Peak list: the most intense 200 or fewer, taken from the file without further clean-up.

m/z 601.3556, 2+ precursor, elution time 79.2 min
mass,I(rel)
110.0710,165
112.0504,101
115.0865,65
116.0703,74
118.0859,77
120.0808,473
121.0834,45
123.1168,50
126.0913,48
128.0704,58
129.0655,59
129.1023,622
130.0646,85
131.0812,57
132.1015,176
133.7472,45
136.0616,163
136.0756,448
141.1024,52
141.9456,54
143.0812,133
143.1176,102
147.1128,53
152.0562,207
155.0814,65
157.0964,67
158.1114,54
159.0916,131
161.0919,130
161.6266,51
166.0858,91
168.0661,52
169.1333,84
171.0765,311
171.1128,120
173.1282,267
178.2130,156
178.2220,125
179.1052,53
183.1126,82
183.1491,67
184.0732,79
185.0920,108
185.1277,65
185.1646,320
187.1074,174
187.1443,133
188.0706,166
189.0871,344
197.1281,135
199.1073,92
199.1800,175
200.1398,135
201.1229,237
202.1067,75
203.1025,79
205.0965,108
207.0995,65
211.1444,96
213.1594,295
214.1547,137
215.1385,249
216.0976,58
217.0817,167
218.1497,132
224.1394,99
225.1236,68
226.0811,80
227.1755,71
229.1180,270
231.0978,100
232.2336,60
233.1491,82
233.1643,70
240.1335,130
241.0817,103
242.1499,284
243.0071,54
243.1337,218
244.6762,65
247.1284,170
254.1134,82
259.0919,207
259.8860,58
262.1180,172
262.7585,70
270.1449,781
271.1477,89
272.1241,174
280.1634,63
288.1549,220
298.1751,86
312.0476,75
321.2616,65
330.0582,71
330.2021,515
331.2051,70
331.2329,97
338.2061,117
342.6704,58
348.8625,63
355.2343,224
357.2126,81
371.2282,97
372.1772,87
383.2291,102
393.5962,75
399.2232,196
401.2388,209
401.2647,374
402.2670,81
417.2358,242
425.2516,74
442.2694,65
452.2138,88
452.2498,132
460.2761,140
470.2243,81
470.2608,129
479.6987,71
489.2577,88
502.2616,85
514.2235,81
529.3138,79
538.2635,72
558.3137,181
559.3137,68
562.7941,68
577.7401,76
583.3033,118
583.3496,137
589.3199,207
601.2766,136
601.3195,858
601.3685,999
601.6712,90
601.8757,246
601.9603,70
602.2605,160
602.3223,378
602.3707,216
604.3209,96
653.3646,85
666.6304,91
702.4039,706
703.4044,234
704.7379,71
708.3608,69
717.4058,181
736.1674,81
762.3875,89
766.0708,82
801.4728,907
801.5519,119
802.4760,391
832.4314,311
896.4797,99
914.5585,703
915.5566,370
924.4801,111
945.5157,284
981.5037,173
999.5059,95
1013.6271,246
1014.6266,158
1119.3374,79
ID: STVLVIEELAK (0.99)
Calculated monoisotopic mass: 1200.6966 Da
Precursor error: +0.1 ppm
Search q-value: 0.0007
Order taken from the database: S1-T2
Fragment matches: 801.4728 [y_7], 270.1449 [b_3-H2O], 702.4039 [y_6], 914.5585 [y_8], 129.1023 [y_1-H2O], 802.4760 [y_7 iso1], 915.5566 [y_8 iso1], 189.0871 [b_2], 171.0765 [b_2-H2O], 1013.6271 [y_9], 201.1229 [y_2-NH3], 703.4044 [y_6 iso1], 288.1549 [b_3], 401.2388 [b_4], 589.3199 [y_5], 1014.6266 [y_9 iso1], 460.2761 [y_4], 200.1398 [y_2-H2O], 218.1497 [y_2], 161.0919 [a_2], 383.2291 [b_4-H2O], 331.2329 [y_3], 271.1477 [b_3-H2O iso1], 372.1772 [IEE internal], 442.2694 [y_4-H2O], 147.1128 [y_1]

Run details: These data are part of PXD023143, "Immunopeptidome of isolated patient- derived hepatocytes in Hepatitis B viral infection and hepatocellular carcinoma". Species of origin: Homo sapiens. Sample details: extract: HLA-I bound peptides (immunoprecipitation). A protease was not used on the sample before the peptides were measured. Instrument = Orbitrap Fusion Lumos; fragmentation = HCD.